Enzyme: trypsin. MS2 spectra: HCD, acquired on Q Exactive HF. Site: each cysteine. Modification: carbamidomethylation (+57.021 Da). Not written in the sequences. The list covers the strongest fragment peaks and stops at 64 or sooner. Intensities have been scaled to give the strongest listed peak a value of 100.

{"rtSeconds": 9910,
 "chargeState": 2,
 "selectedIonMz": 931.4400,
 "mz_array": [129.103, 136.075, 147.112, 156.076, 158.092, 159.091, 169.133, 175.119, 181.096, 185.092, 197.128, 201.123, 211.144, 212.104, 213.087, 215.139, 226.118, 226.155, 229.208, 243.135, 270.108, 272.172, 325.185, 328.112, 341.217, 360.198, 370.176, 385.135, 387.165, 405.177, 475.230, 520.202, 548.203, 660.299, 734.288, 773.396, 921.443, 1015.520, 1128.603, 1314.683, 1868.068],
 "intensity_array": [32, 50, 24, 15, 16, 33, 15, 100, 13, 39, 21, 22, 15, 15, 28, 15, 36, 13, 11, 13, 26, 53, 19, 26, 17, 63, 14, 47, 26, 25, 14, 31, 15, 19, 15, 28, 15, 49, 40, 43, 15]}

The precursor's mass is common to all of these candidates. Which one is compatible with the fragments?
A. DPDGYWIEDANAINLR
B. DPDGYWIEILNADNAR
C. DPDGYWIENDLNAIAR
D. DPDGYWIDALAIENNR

Pick B, DPDGYWIEILNADNAR. The number of matched b and y ions is 9 for A, 13 for B, 9 for C and 9 for D.

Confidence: 0.99
What each peak is: Imm-Y = 136.075; y1-NH3+ = 158.092; Imm-W = 159.091; y1+ = 175.119; a2+ = 185.092; b2+ = 213.087; internal IE-CO = 215.139; internal IE = 243.135; internal PDG = 270.108; b3+ = 328.112; internal ILN = 341.217; y3+ = 360.198; b4+ = 385.135; y4+ = 475.230; a5+ = 520.202; b5+ = 548.203; y6+ = 660.299; b6+ = 734.288; y7+ = 773.396; y9+ = 1015.520; y10+ = 1128.603; y11+ = 1314.683